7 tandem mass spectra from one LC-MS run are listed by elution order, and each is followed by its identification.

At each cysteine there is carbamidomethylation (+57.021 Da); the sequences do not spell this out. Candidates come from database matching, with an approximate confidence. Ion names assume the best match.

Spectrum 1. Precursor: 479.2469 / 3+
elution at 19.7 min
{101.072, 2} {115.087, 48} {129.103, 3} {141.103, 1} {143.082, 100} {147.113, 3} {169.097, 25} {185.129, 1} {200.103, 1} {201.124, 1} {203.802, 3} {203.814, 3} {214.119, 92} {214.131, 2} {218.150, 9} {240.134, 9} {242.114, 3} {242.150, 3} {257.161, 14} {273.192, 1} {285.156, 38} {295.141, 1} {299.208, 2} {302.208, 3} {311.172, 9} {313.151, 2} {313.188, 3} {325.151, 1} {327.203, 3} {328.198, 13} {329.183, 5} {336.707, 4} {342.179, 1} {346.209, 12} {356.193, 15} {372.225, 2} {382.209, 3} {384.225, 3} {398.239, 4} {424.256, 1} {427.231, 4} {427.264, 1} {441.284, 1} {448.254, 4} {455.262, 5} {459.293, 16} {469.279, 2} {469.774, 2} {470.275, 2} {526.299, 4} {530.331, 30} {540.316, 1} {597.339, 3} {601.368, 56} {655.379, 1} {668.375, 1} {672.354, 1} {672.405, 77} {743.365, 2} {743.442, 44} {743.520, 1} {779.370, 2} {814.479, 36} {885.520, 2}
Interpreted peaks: [(147.113, "y1 +K"), (143.082, "b2 +AA"), (214.119, "b3 +A"), (285.156, "b4 +A"), (356.193, "b5 +A"), (427.231, "b6 +A"), (129.103, "y1-H2O"), (115.087, "a2"), (257.161, "a4"), (328.198, "a5")]
Hits: {"AAAAAAAKM(+15.99)DGKESK": "good, 85%"}
PTMs: oxidation on M9; Mass error: +3.6 ppm; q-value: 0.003; Source protein: Cyclin-dependent kinase 12 (CDK12, Q9NYV4); Position in protein: 407-421; Precursor neutral mass: 1434.719 Da

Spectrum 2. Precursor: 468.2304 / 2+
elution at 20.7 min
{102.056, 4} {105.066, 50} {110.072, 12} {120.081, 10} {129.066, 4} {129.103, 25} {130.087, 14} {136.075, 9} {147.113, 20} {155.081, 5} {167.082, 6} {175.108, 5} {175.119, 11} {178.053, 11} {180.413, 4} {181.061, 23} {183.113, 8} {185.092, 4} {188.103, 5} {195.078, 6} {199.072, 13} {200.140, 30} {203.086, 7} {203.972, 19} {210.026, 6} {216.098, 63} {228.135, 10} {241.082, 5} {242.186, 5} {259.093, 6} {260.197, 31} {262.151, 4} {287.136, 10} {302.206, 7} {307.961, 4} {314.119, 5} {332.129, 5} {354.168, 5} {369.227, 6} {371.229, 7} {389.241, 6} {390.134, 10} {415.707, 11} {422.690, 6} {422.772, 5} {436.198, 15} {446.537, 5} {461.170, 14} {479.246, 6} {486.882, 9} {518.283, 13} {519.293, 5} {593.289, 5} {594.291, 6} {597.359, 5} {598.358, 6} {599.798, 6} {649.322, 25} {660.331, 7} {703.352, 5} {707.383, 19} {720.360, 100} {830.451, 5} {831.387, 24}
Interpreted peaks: [(147.113, "y1 +K"), (260.197, "y2 +L"), (389.241, "y3 +E"), (518.283, "y4 +E"), (649.322, "y5 +M"), (720.360, "y6 +A"), (216.098, "b2 +SQ"), (287.136, "b3 +A"), (129.103, "y1-H2O"), (130.087, "y1-NH3"), (242.186, "y2-H2O"), (371.229, "y3-H2O"), (831.387, "y7-NH3"), (415.707, "y7-H2O 2+"), (199.072, "b2-NH3"), (188.103, "a2"), (203.086, "AM internal"), (241.082, "EE-H2O internal"), (259.093, "EE internal"), (314.119, "AME-H2O internal"), (332.129, "AME internal"), (390.134, "MEE internal"), (461.170, "AMEE internal"), (102.056, "imm(E)")]
Hits: {"SQAMEELK": "firm, 99%"}
PTMs: none; Mass error: +3.5 ppm; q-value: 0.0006; Source protein: RNA polymerase-associated protein RTF1 homolog (RTF1, Q92541); Position in protein: 279-286; Precursor neutral mass: 934.446 Da

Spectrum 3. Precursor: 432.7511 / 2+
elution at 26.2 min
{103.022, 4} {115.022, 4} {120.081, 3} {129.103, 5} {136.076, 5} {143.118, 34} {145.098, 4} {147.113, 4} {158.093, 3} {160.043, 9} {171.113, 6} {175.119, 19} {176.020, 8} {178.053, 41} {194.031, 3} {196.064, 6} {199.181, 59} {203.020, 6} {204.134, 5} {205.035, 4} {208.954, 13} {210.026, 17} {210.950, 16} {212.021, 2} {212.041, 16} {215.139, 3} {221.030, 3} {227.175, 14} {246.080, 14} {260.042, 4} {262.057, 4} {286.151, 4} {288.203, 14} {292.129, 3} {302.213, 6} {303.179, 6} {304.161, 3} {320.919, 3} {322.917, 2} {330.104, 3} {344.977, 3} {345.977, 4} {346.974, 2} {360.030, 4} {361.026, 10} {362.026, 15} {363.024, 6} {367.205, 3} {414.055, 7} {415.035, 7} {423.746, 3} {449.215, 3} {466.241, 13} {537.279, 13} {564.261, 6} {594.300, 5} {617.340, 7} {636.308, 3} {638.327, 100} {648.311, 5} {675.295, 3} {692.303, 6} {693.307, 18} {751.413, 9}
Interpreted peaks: [(175.119, "y1 +R"), (303.179, "y2 +Q"), (466.241, "y3 +Y"), (537.279, "y4 +A"), (638.327, "y5 +T"), (751.413, "y6 +I"), (227.175, "b2 +LI"), (158.093, "y1-NH3"), (286.151, "y2-NH3"), (449.215, "y3-NH3"), (367.205, "y6-H2O 2+"), (199.181, "a2"), (423.746, "precursor-H2O 2+"), (136.076, "imm(Y)")]
Hits: {"LITAYQR": "firm, 99%"}
PTMs: none; Mass error: +1.3 ppm; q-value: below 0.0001; Precursor neutral mass: 863.488 Da

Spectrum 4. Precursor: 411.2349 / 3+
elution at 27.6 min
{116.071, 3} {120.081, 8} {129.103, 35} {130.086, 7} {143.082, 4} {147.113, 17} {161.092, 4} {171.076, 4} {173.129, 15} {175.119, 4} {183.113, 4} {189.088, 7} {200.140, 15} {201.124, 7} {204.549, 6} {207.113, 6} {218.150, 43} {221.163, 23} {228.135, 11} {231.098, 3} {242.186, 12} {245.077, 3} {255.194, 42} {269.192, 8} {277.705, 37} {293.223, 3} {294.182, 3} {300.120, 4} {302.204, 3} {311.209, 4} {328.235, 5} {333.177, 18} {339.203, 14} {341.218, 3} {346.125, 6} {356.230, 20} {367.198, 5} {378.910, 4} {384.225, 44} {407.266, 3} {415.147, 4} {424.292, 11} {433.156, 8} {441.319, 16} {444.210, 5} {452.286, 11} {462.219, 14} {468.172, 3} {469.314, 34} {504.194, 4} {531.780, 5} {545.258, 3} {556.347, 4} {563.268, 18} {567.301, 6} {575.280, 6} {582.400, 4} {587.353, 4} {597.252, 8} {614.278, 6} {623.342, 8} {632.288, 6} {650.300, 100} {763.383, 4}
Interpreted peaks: [(147.113, "y1 +K"), (218.150, "y2 +A"), (333.177, "y3 +D"), (462.219, "y4 +E"), (563.268, "y5 +T"), (650.300, "y6 +S"), (763.383, "y7 +I"), (242.186, "b2 +IK"), (356.230, "b3 +N"), (469.314, "b4 +I"), (582.400, "b5 +I"), (129.103, "y1-H2O"), (130.086, "y1-NH3"), (200.140, "y2-H2O"), (201.124, "y2-NH3"), (444.210, "y4-H2O"), (545.258, "y5-H2O"), (632.288, "y6-H2O"), (339.203, "b3-NH3"), (452.286, "b4-NH3"), (328.235, "a3"), (441.319, "a4"), (161.092, "ST-CO internal"), (171.076, "ST-H2O internal"), (189.088, "ST internal"), (228.135, "NI internal"), (231.098, "TE internal"), (245.077, "ED internal"), (341.218, "NII internal"), (346.125, "TED internal"), (433.156, "STED internal")]
Hits: {"IKNIISTEDAK": "firm, 99%"}
PTMs: none; Mass error: +0.7 ppm; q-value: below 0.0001; Source protein: Splicing factor C9orf78 (C9orf78, Q9NZ63); Position in protein: 184-194; Precursor neutral mass: 1230.683 Da

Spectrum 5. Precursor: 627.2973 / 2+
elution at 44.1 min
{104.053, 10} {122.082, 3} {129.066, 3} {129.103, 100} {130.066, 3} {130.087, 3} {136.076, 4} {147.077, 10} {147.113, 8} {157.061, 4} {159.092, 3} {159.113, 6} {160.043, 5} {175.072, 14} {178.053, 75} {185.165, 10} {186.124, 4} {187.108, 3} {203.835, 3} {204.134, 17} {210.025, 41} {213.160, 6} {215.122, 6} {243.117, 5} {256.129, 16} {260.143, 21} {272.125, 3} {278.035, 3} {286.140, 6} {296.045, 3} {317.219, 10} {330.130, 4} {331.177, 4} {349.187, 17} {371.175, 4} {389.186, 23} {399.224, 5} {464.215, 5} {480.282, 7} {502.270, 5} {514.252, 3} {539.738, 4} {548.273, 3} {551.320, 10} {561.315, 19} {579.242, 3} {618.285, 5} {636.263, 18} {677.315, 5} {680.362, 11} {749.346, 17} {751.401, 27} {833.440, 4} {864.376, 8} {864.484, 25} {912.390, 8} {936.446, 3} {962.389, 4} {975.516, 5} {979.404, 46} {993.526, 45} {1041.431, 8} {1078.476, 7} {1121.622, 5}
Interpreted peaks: [(618.285, "y5"), (912.390, "y7 +YM"), (1041.431, "y8 +E"), (213.160, "b2 +VL"), (185.165, "a2"), (104.053, "imm(M)"), (136.076, "imm(Y)")]
Hits: {"VLEYMAENER": "good, 90%"}
PTMs: none; Mass error: +3.4 ppm; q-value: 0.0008; Source protein: CCAAT/enhancer-binding protein epsilon (CEBPE, Q15744); Position in protein: 236-245; Precursor neutral mass: 1252.580 Da
Further peaks fit a co-eluting peptide: MKEIAEAYLGK, charge 2, m/z 626.83; its peaks: y1 147.113, y2 204.134, b2 260.143, y3 317.219, b3 389.186, y4 480.282, b4 502.270, y5 551.320, y6 680.362, y7 751.401, y8 864.484, b8 936.446, y9 993.526, y10 1121.622

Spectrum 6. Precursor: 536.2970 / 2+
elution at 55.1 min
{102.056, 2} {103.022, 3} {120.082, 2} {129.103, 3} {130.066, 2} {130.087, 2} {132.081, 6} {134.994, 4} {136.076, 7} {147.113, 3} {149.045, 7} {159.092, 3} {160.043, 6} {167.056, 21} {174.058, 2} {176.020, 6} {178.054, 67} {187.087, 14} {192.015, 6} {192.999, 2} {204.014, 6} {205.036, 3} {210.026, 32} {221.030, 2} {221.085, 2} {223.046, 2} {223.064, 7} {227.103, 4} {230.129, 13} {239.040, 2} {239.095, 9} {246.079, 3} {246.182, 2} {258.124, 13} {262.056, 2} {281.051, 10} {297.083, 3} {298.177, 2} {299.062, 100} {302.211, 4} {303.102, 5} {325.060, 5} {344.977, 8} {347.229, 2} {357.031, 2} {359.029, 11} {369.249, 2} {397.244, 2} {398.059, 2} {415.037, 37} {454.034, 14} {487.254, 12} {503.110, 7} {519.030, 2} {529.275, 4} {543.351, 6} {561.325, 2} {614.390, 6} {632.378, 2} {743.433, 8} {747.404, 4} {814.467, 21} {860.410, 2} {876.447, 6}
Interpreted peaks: [(147.113, "y1 +K"), (246.182, "y2 +V"), (543.351, "y5 +PSL"), (614.390, "y6 +A"), (743.433, "y7 +E"), (814.467, "y8 +A"), (258.124, "b2 +AW"), (129.103, "y1-H2O"), (130.087, "y1-NH3"), (230.129, "a2"), (102.056, "imm(E)"), (159.092, "imm(W)")]
Hits: {"AWAEAPSLVK": "good, 90%"}
PTMs: none; Mass error: +3.2 ppm; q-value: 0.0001; Source protein: Retinoic acid-induced protein 1 (RAI1, Q7Z5J4); Position in protein: 625-634; Precursor neutral mass: 1070.579 Da

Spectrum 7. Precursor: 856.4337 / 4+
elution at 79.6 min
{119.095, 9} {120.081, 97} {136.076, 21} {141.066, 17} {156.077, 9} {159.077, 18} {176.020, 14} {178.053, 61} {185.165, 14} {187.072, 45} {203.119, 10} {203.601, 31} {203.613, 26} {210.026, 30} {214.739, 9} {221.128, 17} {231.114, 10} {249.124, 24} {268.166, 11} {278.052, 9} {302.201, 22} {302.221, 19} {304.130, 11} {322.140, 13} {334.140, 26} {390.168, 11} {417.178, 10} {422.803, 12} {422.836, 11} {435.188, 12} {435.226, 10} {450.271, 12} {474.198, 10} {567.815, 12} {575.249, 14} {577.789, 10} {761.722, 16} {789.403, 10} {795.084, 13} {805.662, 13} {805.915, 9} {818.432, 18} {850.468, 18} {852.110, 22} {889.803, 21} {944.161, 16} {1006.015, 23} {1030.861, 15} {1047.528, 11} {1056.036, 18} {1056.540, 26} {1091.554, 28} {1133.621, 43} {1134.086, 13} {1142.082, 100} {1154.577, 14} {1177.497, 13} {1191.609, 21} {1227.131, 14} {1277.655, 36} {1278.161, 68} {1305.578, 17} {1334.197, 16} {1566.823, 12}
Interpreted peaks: [(818.432, "y7"), (1566.823, "y14"), (1056.036, "y19 2+"), (1091.554, "y20 2+ +A"), (1142.082, "y21 2+ +T"), (761.722, "y21 3+"), (1191.609, "y22 2+ +V"), (1227.131, "y23 2+ +A"), (1277.655, "y24 2+ +T"), (852.110, "y24 3+"), (1334.197, "y25 2+ +I"), (889.803, "y25 3+"), (944.161, "y26 3+ +Y"), (187.072, "b2 +GE"), (334.140, "b3 +F"), (435.188, "b4 +T"), (1047.528, "y19-NH3 2+"), (417.178, "b4-H2O"), (474.198, "b5-H2O"), (575.249, "b6-H2O"), (159.077, "a2"), (221.128, "FT-CO internal"), (231.114, "FT-H2O internal"), (249.124, "FT internal"), (304.130, "GTY-H2O internal"), (322.140, "GTY internal"), (435.226, "GTYI internal"), (120.081, "imm(F)"), (136.076, "imm(Y)"), (1056.540, "y19 2+ M+1"), (1278.161, "y24 2+ M+1")]
Hits: {"GEFTGTYITAVTATSNEIKESPLHGTQNTINK": "good, 90%"}
PTMs: none; Mass error: +1.6 ppm; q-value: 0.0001; Source protein: Avidin (AVD, P02701); Position in protein: 51-82; Precursor neutral mass: 3421.706 Da

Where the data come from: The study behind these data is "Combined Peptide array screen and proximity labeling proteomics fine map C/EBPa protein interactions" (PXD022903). Species sampled: Homo sapiens. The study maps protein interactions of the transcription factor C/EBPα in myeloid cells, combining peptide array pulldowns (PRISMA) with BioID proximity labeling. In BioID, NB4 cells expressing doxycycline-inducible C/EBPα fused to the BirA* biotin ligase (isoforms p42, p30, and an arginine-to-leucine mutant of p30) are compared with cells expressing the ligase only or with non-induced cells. Proteins were cut into peptides with trypsin. Precursor fragmentation: HCD.